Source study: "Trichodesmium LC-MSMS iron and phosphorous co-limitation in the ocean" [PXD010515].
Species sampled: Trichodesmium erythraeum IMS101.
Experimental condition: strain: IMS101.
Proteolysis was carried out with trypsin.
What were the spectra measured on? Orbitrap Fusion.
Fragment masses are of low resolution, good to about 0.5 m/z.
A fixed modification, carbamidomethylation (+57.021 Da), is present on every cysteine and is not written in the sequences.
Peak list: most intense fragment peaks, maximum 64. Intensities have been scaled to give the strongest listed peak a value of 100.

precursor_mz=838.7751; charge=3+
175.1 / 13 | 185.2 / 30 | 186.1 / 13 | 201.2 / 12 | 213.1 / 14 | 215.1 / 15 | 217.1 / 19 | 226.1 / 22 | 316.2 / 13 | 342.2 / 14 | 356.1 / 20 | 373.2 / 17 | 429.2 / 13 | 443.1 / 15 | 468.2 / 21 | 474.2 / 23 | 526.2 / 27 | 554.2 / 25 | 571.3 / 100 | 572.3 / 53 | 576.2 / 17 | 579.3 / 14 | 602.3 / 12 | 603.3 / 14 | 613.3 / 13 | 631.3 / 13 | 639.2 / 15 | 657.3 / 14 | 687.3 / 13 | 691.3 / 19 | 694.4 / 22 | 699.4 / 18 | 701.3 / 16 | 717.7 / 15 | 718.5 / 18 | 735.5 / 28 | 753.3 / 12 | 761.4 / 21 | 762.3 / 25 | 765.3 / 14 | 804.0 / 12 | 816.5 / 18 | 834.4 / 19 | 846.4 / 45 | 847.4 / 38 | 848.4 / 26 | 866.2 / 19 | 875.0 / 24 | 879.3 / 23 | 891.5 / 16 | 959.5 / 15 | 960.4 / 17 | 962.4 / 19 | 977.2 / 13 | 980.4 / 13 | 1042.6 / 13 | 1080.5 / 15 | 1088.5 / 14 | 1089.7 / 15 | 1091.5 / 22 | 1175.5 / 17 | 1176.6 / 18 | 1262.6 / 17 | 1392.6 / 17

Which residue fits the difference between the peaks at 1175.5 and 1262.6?
Spacing 87.1 -> serine (S), residue mass 87.0.

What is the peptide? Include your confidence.
VIETTIQPQLESSELFQPTPTR, probability 99%

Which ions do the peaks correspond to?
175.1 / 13 y1 | 185.2 / 30 a2 | 186.1 / 13 none | 201.2 / 12 none | 213.1 / 14 b2 | 215.1 / 15 none | 217.1 / 19 none | 226.1 / 22 none | 316.2 / 13 none | 342.2 / 14 b3 | 356.1 / 20 y3-NH3 | 373.2 / 17 y3 | 429.2 / 13 none | 443.1 / 15 b4 | 468.2 / 21 none | 474.2 / 23 y4 | 526.2 / 27 b5-H2O | 554.2 / 25 y5-NH3 | 571.3 / 100 y5 | 572.3 / 53 none | 576.2 / 17 none | 579.3 / 14 none | 602.3 / 12 none | 603.3 / 14 none | 613.3 / 13 none | 631.3 / 13 none | 639.2 / 15 none | 657.3 / 14 b6 | 687.3 / 13 none | 691.3 / 19 none | 694.4 / 22 none | 699.4 / 18 y6 | 701.3 / 16 none | 717.7 / 15 none | 718.5 / 18 none | 735.5 / 28 none | 753.3 / 12 y13 2+ | 761.4 / 21 none | 762.3 / 25 none | 765.3 / 14 none | 804.0 / 12 none | 816.5 / 18 none | 834.4 / 19 none | 846.4 / 45 y7 | 847.4 / 38 none | 848.4 / 26 none | 866.2 / 19 none | 875.0 / 24 none | 879.3 / 23 none | 891.5 / 16 none | 959.5 / 15 y8 | 960.4 / 17 none | 962.4 / 19 none | 977.2 / 13 none | 980.4 / 13 none | 1042.6 / 13 none | 1080.5 / 15 none | 1088.5 / 14 y9 | 1089.7 / 15 none | 1091.5 / 22 none | 1175.5 / 17 y10 | 1176.6 / 18 none | 1262.6 / 17 y11 | 1392.6 / 17 none

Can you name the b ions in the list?
b2, b3, b4 and b6.

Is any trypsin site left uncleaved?
The peptide contains none.

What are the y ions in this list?
y1, y3, y4, y5, y6, y7, y8, y9, y10, y11 and y13.